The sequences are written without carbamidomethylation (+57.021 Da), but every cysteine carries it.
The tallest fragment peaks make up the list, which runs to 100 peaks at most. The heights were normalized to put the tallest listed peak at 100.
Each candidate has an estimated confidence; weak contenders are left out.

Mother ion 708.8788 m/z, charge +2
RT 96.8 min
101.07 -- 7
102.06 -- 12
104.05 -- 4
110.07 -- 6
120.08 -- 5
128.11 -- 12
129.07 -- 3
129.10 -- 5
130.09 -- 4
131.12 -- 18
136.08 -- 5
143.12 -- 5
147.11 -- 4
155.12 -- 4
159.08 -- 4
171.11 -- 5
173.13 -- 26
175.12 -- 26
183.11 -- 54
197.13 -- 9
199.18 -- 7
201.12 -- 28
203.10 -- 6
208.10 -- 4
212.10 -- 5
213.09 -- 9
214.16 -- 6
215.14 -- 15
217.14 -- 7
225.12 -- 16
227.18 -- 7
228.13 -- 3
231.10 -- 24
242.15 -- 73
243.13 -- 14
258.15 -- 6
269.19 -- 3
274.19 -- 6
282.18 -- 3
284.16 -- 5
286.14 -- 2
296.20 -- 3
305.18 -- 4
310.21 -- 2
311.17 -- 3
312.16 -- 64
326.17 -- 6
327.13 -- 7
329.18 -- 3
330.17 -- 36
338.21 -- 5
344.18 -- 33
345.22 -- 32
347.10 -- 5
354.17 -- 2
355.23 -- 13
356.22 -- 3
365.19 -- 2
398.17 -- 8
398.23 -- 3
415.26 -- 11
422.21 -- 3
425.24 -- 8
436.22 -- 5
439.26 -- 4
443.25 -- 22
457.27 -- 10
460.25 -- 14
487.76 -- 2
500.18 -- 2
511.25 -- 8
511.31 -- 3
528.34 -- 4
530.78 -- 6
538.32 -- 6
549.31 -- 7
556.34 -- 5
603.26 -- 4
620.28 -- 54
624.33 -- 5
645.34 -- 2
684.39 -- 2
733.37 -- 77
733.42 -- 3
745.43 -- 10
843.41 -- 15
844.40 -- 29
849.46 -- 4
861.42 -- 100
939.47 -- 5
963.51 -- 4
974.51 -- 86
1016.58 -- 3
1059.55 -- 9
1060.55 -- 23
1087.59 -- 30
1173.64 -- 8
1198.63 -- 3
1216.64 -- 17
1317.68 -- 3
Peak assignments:
175.12,y1
274.19,y2
345.22,y3
460.25,y4
620.28,y5
733.37,y6
861.42,y7
974.51,y8
487.76,y8(2+)
1087.59,y9
1216.64,y10
1317.68,y11
201.12,b2
330.17,b3
443.25,b4
556.34,b5
684.39,b6
603.26,y5-NH3
843.41,y7-H2O
844.40,y7-NH3
422.21,y7-H2O(2+)
1198.63,y10-H2O
183.11,b2-H2O
312.16,b3-H2O
425.24,b4-H2O
538.32,b5-H2O
173.13,a2
415.26,a4
528.34,a5
143.12,internal AV-CO
171.11,internal AV
199.18,internal LL-CO
203.10,internal TE-CO
213.09,internal TE-H2O
215.14,internal EL-CO
225.12,internal EL-H2O
227.18,internal LL
231.10,internal TE
243.13,internal EL
286.14,internal DAV
326.17,internal TEL-H2O
338.21,internal ELL-H2O
344.18,internal TEL
347.10,internal CDA
356.22,internal ELL
457.27,internal TELL
101.07,Imm-Q
102.06,Imm-E
Assignment: VTELLQLCDAVR, probability 0.99
Error: -0.8 ppm; Cleavages seen: 11 of 11; Neutral mass: 1415.743 Da; Order taken from the database: none
Probable co-eluting peptide: IQLPNDAIIMGTK/2 at m/z 707.39, with y1 147.11, b2 242.15, y3 305.18, b3 355.23, y4 436.22, y5 549.31, y7 733.42, y10 1059.55

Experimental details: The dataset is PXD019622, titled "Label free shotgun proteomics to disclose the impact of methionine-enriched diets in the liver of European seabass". Species: Dicentrarchus labrax. Protein cleavage by trypsin. Mass spectrometer used: Q Exactive.